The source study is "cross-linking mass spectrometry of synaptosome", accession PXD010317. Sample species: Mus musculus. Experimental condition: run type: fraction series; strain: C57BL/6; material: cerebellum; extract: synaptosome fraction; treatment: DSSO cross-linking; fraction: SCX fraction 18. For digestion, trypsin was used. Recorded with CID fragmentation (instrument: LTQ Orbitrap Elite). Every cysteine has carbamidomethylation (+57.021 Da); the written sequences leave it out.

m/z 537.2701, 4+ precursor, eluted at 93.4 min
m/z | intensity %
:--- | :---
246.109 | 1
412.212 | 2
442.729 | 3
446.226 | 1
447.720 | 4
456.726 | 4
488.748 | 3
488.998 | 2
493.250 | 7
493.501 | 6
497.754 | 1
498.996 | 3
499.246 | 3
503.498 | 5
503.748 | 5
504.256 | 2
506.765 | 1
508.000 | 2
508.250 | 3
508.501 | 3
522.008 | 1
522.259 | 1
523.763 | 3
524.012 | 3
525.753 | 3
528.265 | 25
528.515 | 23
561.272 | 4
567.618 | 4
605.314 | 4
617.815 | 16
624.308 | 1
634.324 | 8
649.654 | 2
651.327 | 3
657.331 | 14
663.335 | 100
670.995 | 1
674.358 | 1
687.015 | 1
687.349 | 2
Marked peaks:
- y10++, 525.753
- y11++, 561.272
- y12++, 617.815
- y12+++, 412.212
- y13++, 674.358
- y16+++, 567.618
- y17+++, 605.314
- y18+++, 634.324
- y19+++, 663.335
- y19++++, 497.754
- y20+++, 687.015
- b3, 246.109
- b5, 446.226
- b9++, 456.726
- b9-H2O++, 447.720
- y20+++ isotope, 687.349
Top hit: SASSLN(+0.98)HTILAGVHSNDHSVV (confidence 0.85)
Modified residues: deamidation on N6
Theoretical neutral mass: 2145.0451 Da
Mass error: +2.9 ppm
Share of listed intensity explained: 55%
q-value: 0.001
Taxon: Mus musculus
Order taken from the database: N6-T8, G12-V21